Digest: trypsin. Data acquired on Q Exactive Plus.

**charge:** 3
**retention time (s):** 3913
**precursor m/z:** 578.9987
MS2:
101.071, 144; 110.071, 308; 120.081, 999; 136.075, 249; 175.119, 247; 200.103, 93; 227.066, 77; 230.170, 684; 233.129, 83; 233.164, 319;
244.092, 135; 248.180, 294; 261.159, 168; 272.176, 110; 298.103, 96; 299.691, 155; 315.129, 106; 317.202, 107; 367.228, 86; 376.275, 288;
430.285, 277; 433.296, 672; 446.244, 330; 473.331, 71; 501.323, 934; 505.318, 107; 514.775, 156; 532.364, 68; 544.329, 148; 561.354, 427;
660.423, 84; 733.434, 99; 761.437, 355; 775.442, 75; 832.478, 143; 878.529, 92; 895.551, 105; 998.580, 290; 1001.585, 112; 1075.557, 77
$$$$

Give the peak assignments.
376.28 (y1) | 433.30 (y2) | 561.35 (y3) | 660.42 (y4) | 317.20 (b1) | 430.29 (b2) | 501.32 (b3) | 761.44 (b5) | 832.48 (b6) | 1075.56 (b8) | 544.33 (y3-NH3) | 473.33 (a3) | 200.10 (AQ internal) | 244.09 (QD internal) | 315.13 (AQD internal) | 101.07 (imm Q) | 136.08 (imm Y) | 230.17 (cleaved tag)

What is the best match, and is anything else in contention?
[TMT6plex]-SLAPYAQDVQGK[TMT6plex] (confidence 0.99)

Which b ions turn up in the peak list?
b1, b2, b3, b5, b6 and b8.